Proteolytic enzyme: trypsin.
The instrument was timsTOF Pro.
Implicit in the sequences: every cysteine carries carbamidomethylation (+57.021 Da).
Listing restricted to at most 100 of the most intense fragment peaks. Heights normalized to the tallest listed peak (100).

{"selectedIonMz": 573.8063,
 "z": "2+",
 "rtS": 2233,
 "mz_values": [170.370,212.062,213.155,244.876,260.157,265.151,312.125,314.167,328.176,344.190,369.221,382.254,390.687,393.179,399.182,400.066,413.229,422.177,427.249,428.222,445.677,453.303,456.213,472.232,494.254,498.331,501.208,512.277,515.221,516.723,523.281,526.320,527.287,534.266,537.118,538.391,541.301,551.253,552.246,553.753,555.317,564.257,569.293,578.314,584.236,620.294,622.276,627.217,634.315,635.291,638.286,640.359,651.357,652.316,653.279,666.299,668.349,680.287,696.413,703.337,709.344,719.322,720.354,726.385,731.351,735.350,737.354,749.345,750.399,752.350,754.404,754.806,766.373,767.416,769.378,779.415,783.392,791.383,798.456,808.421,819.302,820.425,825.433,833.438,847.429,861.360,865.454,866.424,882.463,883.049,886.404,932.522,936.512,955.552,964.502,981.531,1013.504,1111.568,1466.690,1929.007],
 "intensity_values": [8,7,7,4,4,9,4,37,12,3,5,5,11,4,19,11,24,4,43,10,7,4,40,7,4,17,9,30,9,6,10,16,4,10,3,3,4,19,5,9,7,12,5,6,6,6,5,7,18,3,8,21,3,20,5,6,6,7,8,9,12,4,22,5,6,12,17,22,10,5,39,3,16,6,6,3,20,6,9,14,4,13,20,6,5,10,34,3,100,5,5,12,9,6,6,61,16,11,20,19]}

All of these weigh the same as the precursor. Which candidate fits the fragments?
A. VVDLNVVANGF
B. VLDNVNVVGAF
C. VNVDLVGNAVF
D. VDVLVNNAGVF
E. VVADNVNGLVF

VDVLVNNAGVF, listed as D.

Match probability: 99%
Interpreted peaks: 265.151 [y2], 720.354 [y7], 833.438 [y8], 932.522 [y9], 314.167 [b3], 427.249 [b4], 526.320 [b5], 640.359 [b6], 754.404 [b7], 825.433 [b8], 882.463 [b9], 981.531 [b10], 703.337 [y7-NH3], 808.421 [b8-NH3], 865.454 [b9-NH3], 964.502 [b10-NH3]